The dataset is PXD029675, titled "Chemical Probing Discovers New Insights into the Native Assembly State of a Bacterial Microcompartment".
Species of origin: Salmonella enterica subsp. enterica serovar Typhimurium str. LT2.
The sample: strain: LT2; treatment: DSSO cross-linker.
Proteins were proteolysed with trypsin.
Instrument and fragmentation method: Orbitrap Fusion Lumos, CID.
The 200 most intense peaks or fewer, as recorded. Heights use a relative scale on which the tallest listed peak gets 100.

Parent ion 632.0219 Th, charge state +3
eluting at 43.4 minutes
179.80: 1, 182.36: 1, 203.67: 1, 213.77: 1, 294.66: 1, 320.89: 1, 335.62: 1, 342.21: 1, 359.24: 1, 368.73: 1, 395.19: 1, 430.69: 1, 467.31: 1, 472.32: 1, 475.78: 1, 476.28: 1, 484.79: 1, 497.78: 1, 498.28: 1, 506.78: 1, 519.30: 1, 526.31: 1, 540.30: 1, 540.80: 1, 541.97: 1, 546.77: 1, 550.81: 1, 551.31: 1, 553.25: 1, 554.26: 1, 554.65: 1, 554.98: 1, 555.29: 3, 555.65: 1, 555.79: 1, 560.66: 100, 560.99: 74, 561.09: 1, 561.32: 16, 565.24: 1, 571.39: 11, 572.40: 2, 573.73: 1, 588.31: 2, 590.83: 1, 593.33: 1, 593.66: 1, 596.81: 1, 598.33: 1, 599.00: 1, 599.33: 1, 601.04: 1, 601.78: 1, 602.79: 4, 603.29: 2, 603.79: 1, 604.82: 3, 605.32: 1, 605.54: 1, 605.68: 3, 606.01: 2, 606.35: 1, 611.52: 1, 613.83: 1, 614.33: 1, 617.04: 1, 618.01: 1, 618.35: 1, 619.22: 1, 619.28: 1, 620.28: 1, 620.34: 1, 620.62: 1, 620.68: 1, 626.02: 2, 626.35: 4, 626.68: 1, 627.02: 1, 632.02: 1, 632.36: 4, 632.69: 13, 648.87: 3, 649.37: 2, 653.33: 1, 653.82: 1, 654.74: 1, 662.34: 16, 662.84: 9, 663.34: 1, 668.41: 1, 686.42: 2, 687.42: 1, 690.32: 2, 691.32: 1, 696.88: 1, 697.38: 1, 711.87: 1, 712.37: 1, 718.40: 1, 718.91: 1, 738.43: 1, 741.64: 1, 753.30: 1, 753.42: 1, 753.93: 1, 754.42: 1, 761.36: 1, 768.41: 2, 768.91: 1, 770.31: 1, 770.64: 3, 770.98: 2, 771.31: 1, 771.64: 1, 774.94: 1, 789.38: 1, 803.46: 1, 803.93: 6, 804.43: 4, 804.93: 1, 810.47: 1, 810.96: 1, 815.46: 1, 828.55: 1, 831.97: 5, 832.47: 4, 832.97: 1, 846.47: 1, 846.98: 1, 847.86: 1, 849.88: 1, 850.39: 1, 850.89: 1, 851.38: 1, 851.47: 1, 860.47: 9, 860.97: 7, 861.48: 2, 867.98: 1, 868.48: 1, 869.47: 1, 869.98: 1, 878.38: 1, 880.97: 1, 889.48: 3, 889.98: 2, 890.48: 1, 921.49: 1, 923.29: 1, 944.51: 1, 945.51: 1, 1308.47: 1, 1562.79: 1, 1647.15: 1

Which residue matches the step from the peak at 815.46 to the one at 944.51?
For a gap of 129.05, the match is glutamate (E), with residue mass 129.04.

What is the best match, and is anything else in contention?
- VDGGLRPVREEDVIAIR (near certain, 99%)

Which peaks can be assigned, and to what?
342.21  y_3-NH3
359.24  y_3
472.32  y_4
475.78  b_9++
476.28  b_9++ iso1
540.30  b_10++
540.80  b_10++ iso1
550.81  y_9++
560.66  y_15+++
560.99  y_15+++ iso1
561.32  y_15+++ iso2
571.39  y_5
572.40  y_5 iso1
598.33  b_6
599.00  y_16+++
599.33  y_16+++ iso1
604.82  b_11++
605.32  b_11++ iso1
626.02  precursor-H2O+++
626.35  precursor-NH3+++
626.68  precursor-NH3+++ iso1
627.02  precursor-NH3+++ iso2
632.02  precursor+++
648.87  y_11++
649.37  y_11++ iso1
653.33  b_12-H2O++
653.82  b_12-NH3++
662.34  b_12++
662.84  b_12++ iso1
663.34  b_12++ iso2
668.41  y_6-H2O
686.42  y_6
687.42  y_6 iso1
711.87  b_13++
712.37  b_13++ iso1
718.40  y_12-NH3++
718.91  y_12-NH3++ iso1
768.41  b_14++
768.91  b_14++ iso1
774.94  y_13-NH3++
803.46  y_14-NH3++
803.93  b_15++
804.43  b_15++ iso1
804.93  b_15++ iso2
815.46  y_7
831.97  y_15-NH3++
832.47  y_15-NH3++ iso1
832.97  y_15-NH3++ iso2
851.47  b_16-H2O++
860.47  b_16++
860.97  b_16++ iso1
861.48  b_16++ iso2
889.48  y_16-NH3++
889.98  y_16-NH3++ iso1
890.48  y_16-NH3++ iso2
944.51  y_8
945.51  y_8 iso1